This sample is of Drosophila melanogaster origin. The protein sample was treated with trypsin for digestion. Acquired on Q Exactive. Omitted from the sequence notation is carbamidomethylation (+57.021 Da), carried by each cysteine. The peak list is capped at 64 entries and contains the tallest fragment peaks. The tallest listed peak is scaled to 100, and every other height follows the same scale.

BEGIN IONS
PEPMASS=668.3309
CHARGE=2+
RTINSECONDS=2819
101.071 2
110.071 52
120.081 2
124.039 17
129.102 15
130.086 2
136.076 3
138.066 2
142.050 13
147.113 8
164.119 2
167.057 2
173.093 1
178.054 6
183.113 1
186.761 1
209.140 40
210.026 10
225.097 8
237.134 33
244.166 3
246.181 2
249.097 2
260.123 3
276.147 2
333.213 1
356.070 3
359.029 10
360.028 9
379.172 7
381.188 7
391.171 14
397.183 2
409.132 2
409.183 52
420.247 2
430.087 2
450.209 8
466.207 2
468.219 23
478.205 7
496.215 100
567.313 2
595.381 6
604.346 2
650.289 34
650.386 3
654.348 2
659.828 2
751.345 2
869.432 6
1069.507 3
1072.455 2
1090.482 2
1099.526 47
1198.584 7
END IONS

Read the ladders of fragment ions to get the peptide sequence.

Precursor: m/z 668.3309; charge: 2+; neutral mass: 1334.647 Da.

y series read C-terminus first; origin at water plus a proton (19.018):
y1 147.113: +128.095 = K
y2 246.181: +99.068 = V
y3 333.213: +87.032 = S
y4 420.247: +87.034 = S
y5 567.313: +147.066 = F
y6 654.348: +87.035 = S
y8 869.432: +215.084 = possibly N + T, or Q + S
y10 1099.526: +230.094 = possibly E + T, or M + V
y11 1198.584: +99.058 = V
The last y ion falls 137.07 short of MH+, which corresponds to H

b series, N-terminal residue first, counted from a proton (1.007):
b2 237.134: +236.127 = possibly H + V
b? 1090.482: +853.348 = a gap (residues unknown)
Last b ion to whole peptide (MH+, less water): 227.16 = possibly K + V

These singly charged ions give only part of the sequence: HV(230.094 Da)(215.084 Da)SFSSVK.

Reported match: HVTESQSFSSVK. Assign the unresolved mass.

The gap of 230.094 is TE, calculated 230.090.
The gap of 215.084 is SQ, calculated 215.091.
The peptide's calculated mass is 1334.647 Da.

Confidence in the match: 0.99
Peak labels:
| m/z | ion |
|---|---|
| 101.07 | Imm-Q |
| 110.07 | Imm-H |
| 120.08 | Imm-F |
| 129.10 | y1-H2O |
| 130.09 | y1-NH3 |
| 147.11 | y1 |
| 209.14 | a2 |
| 237.13 | b2 |
| 246.18 | y2 |
| 333.21 | y3 |
| 420.25 | y4 |
| 567.31 | y5 |
| 654.35 | y6 |
| 869.43 | y8 |
| 1090.48 | b10 |
| 1099.53 | y10 |
| 1198.58 | y11 |